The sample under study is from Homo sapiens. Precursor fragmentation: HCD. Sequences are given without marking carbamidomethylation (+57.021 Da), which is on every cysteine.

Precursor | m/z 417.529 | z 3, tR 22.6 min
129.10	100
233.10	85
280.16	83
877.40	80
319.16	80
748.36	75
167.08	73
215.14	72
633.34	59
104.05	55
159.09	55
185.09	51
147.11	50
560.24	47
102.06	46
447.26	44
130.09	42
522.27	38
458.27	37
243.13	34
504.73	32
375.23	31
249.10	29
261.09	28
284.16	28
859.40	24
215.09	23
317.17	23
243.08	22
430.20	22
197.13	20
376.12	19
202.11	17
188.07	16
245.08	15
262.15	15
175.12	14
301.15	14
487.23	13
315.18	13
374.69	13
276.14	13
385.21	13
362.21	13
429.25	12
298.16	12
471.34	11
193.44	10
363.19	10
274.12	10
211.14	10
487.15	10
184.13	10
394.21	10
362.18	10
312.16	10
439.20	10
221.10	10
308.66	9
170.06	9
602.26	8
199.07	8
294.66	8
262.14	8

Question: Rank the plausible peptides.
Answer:
#1 IEMEDWKGDK [99%]

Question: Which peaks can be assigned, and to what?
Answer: 102.06 (imm E) | 104.05 (imm M) | 129.10 (y1-18) | 130.09 (y1-17) | 147.11 (y1) | 159.09 (imm W) | 215.14 (a2) | 233.10 (int EM-28) | 243.08 (int EM-18) | 243.13 (b2) | 245.08 (int ED) | 261.09 (int EM) | 262.14 (y2) | 301.15 (y3-18) | 308.66 (y5-17^2) | 315.18 (int WK) | 317.17 (y5^2) | 319.16 (y3) | 374.69 (y6^2) | 376.12 (int MED) | 429.25 (y4-18) | 430.20 (y7-18^2) | 439.20 (y7^2) | 447.26 (y4) | 487.23 (int DWKG) | 504.73 (y8^2) | 560.24 (y9-18^2) | 633.34 (y5) | 748.36 (y6) | 859.40 (y7-18) | 877.40 (y7)

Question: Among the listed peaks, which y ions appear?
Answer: y1, y2, y3, y4, y5, y6, y7 and y8.

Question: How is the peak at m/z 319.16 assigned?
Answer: The annotation at m/z 319.16 is y3, which stands for the last 3 residues (GDK), charge 1+.

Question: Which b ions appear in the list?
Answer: b2.